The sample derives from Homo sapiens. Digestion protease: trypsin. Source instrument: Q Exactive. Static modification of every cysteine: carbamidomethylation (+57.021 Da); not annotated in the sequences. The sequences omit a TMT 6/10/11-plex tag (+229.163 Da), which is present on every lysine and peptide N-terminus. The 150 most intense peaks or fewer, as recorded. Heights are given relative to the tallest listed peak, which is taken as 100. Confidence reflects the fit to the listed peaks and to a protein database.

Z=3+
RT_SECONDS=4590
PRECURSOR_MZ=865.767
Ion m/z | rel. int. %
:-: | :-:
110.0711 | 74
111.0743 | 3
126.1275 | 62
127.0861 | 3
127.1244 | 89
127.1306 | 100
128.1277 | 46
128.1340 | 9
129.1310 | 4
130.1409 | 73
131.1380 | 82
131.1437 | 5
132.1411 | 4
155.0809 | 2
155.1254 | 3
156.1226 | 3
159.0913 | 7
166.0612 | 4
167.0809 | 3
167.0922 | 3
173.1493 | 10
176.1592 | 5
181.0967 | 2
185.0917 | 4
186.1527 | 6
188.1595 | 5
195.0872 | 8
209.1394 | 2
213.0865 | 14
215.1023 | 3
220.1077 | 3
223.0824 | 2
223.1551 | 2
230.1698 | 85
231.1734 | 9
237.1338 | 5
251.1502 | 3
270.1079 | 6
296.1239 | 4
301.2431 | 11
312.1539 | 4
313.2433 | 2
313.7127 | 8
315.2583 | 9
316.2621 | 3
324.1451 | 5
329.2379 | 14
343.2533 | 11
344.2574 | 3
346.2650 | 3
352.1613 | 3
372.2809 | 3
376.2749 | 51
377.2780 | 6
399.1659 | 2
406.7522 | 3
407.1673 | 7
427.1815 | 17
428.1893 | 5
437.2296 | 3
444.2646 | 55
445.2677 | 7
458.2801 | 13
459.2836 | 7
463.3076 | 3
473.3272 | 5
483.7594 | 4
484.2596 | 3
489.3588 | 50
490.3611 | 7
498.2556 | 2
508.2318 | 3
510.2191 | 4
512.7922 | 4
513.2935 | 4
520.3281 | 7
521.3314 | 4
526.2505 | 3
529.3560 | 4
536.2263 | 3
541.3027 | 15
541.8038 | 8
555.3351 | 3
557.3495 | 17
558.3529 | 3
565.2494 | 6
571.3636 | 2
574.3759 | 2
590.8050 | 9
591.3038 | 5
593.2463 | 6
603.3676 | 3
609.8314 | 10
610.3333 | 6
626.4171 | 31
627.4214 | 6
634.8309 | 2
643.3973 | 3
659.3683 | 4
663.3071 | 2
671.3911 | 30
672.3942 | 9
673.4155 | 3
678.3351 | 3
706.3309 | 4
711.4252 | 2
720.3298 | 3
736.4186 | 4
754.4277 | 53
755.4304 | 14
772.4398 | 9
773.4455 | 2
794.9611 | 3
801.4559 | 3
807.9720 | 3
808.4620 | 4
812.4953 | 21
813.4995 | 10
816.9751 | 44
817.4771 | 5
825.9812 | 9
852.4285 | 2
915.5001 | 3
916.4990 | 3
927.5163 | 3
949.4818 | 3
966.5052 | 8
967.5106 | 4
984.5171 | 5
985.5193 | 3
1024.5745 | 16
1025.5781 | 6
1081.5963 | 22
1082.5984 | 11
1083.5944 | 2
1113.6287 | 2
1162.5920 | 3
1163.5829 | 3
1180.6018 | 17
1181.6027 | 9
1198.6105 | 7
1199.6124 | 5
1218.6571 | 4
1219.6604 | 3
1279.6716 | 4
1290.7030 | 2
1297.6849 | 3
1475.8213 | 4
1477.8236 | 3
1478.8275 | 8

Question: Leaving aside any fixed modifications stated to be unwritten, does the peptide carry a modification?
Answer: Yes, phosphorylation on T5.

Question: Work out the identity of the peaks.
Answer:
* 376.2749 = y1
* 489.3588 = y2
* 626.4171 = y3
* 313.7127 = y3^2
* 812.4953 = y4
* 406.7522 = y4^2
* 927.5163 = y5
* 1024.5745 = y6
* 512.7922 = y6^2
* 1081.5963 = y7
* 541.3027 = y7^2
* 1218.6571 = y8
* 609.8314 = y8^2
* 659.3683 = y9^2
* 329.2379 = b1
* 444.2646 = b2
* 557.3495 = b3
* 671.3911 = b4
* 754.4277 = b5-98
* 966.5052 = b7-98
* 1180.6018 = b9-98
* 1279.6716 = b10-98
* 301.2431 = a1
* 529.3560 = a3
* 643.3973 = a4
* 127.0861 = GP-28 internal
* 155.0809 = GP internal
* 167.0922 = HG-28 internal
* 185.0917 = PD-28 internal
* 195.0872 = HG internal
* 209.1394 = VH-28 internal
* 213.0865 = PD internal
* 215.1023 = DV internal
* 223.1551 = HL-28 internal
* 237.1338 = VH internal
* 251.1502 = HL internal
* 270.1079 = GPD internal
* 312.1539 = PDV internal
* 324.1451 = WH internal
* 352.1613 = DVH internal
* 399.1659 = PDW internal
* 407.1673 = HGPD internal
* 427.1815 = PDVD internal
* 437.2296 = WHL internal
* 526.2505 = PDVDV internal
* 536.2263 = PDWH internal
* 663.3071 = PDVDVH internal
* 110.0711 = H immonium
* 159.0913 = W immonium
* 230.1698 = cleaved tag
* 126.1275 = tag reporter
* 127.1244 = tag reporter
* 127.1306 = tag reporter
* 128.1277 = tag reporter
* 128.1340 = tag reporter
* 129.1310 = tag reporter
* 130.1409 = tag reporter
* 131.1380 = tag reporter
* 131.1437 = tag reporter
* 111.0743 = H immonium+i
* 132.1411 = tag reporter+i
* 231.1734 = cleaved tag+i
* 377.2780 = y1+i
* 428.1893 = PDVD internal+i
* 445.2677 = b2+i
* 490.3611 = y2+i
* 513.2935 = y6^2+i
* 541.8038 = y7^2+i
* 558.3529 = b3+i
* 610.3333 = y8^2+i
* 627.4214 = y3+i
* 672.3942 = b4+i
* 755.4304 = b5-98+i
* 813.4995 = y4+i
* 967.5106 = b7-98+i
* 1025.5781 = y6+i
* 1082.5984 = y7+i
* 1083.5944 = y7+2i
* 1181.6027 = b9-98+i
* 1219.6604 = y8+i

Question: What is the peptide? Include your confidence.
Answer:
#1 VDINT[Phospho]PDVDVHGPDWHLK - 90%

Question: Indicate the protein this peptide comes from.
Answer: Neuroblast differentiation-associated protein AHNAK (AHNAK, Q09666), residues 4762 to 4779.

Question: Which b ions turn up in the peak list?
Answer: b1, b2, b3 and b4.

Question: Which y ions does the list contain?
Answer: y1, y2, y3, y4, y5, y6, y7, y8 and y9.